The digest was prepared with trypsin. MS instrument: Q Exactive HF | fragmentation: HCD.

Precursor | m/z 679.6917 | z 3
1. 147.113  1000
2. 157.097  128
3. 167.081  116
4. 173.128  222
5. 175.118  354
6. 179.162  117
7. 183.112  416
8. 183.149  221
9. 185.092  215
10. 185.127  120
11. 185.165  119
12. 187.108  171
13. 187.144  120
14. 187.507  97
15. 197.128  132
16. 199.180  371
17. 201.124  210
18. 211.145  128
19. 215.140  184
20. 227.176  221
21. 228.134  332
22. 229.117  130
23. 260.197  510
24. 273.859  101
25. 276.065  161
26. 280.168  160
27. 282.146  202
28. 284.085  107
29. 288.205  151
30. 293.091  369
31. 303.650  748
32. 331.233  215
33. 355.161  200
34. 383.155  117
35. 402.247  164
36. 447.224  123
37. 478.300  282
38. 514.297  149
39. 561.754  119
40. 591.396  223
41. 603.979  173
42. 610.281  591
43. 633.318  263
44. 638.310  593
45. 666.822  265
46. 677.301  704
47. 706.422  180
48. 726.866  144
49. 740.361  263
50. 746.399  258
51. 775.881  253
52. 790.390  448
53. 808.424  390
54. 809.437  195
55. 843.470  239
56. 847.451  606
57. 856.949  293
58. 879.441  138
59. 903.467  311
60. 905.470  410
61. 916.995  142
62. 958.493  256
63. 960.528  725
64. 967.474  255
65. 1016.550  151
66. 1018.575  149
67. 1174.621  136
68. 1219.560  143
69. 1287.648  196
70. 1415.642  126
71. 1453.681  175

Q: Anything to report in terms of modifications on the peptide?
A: No, nothing to report.

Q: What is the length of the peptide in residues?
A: Number of residues: 19.

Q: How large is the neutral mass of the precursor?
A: (m/z − 1.00728) × 3 = 2036.053 Da.

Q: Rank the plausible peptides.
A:
- GAVPPSIQDLTDHDLFAIK (99%)

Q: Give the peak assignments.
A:
y1 147.113
b10-H2O 960.528
internal-PPSIQD 638.310
y2 260.197
y16++ 905.470
y14++ 808.424
b3 228.134
y15++ 856.949
y4 478.300
y8 958.493
y7 843.470
y5 591.396
y3 331.233
internal-PPS 282.146
y11 1287.648
y6 706.422
y16+++ 603.979
internal-DLFA 447.224